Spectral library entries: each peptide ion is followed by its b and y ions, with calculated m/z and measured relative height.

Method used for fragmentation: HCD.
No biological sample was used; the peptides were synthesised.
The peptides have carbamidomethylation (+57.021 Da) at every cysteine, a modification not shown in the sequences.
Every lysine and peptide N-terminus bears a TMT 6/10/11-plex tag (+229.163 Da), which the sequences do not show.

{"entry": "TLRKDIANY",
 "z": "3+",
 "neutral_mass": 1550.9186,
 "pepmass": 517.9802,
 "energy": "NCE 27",
 "mz": [182.081, 296.124, 331.218, 480.245, 536.848, 593.390, 611.361, 628.908, 685.930],
 "intensity": [304, 348, 87, 87, 999, 174, 217, 304, 739],
 "ann": ["y1", "y2", "b1", "y4", "b5++", "b6++", "y8++", "b7++", "b8++"]}

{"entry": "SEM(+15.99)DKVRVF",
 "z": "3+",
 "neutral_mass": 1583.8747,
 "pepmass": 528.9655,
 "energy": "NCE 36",
 "mz": [166.086, 265.155, 317.202, 421.256, 439.295, 446.245, 496.808, 520.324, 533.286, 570.326, 582.820, 708.307],
 "intensity": [170, 130, 140, 100, 999, 390, 220, 80, 320, 70, 130, 90],
 "ann": ["y1", "y2", "b1", "y3", "y5++", "b2", "y6++", "y4", "b5++", "y7++", "b6++", "b4"]}

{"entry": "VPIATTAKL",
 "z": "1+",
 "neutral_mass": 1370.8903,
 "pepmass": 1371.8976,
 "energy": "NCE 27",
 "mz": [329.239, 489.360, 539.375, 560.397, 610.413, 661.445, 711.460, 762.492, 812.508, 833.529, 883.545, 1043.666, 1240.803],
 "intensity": [120, 110, 70, 80, 100, 80, 90, 90, 110, 100, 190, 999, 509],
 "ann": ["b1", "y2", "b3", "y3", "b4", "y4", "b5", "y5", "b6", "y6", "b7", "y8", "b8"]}

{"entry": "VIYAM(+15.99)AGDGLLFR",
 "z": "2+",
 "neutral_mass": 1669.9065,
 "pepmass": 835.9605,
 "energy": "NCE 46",
 "mz": [175.119, 322.187, 329.239, 435.271, 442.323, 548.355, 605.386, 676.423, 720.404, 777.425, 823.459, 848.462],
 "intensity": [559, 110, 999, 60, 500, 30, 979, 270, 30, 40, 20, 100],
 "ann": ["y1", "y2", "b1", "y3", "b2", "y4", "b3", "b4", "y6", "y7", "b5", "y8"]}